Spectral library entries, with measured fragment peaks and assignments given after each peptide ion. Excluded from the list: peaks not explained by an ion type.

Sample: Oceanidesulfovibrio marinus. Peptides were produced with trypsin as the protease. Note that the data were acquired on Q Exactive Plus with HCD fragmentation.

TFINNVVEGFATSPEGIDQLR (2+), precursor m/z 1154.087
- x=927.489; RelativeIntensity=100; assignment=y8
- x=1390.696; RelativeIntensity=81; assignment=y13
- x=1186.606; RelativeIntensity=75; assignment=y11
- x=416.261; RelativeIntensity=75; assignment=y3
- x=249.123; RelativeIntensity=70; assignment=b2
- x=1618.807; RelativeIntensity=67; assignment=y15
- x=1115.568; RelativeIntensity=63; assignment=y10
- x=1014.522; RelativeIntensity=62; assignment=y9
- x=1519.738; RelativeIntensity=60; assignment=y14
- x=328.161; RelativeIntensity=52; assignment=internal NNV
- x=221.128; RelativeIntensity=50; assignment=a2
- x=672.335; RelativeIntensity=45; assignment=b6-NH3
- x=229.093; RelativeIntensity=40; assignment=internal NN
- x=689.361; RelativeIntensity=40; assignment=b6
- x=701.393; RelativeIntensity=38; assignment=y6
- x=175.119; RelativeIntensity=37; assignment=y1
- x=573.266; RelativeIntensity=34; assignment=b5-NH3
- x=531.289; RelativeIntensity=34; assignment=y4
- x=342.177; RelativeIntensity=25; assignment=internal INN
- x=1333.675; RelativeIntensity=22; assignment=y12
- x=590.292; RelativeIntensity=20; assignment=b5
- x=671.350; RelativeIntensity=19; assignment=b6-H2O
- x=228.134; RelativeIntensity=16; assignment=internal IN
- x=441.244; RelativeIntensity=16; assignment=internal INNV
- x=362.207; RelativeIntensity=14; assignment=b3
- x=1501.729; RelativeIntensity=14; assignment=y14-H2O
- x=120.081; RelativeIntensity=14; assignment=Imm-F
- x=572.282; RelativeIntensity=12; assignment=b5-H2O
- x=288.203; RelativeIntensity=12; assignment=y2
- x=427.228; RelativeIntensity=12; assignment=internal NNVV
- x=771.405; RelativeIntensity=11; assignment=b7-NH3
- x=476.250; RelativeIntensity=10; assignment=b4
- x=375.202; RelativeIntensity=10; assignment=internal FIN
- x=1717.872; RelativeIntensity=9; assignment=y16
- x=661.365; RelativeIntensity=8; assignment=a6
- x=214.118; RelativeIntensity=7; assignment=internal NV
Estimated probability: 99%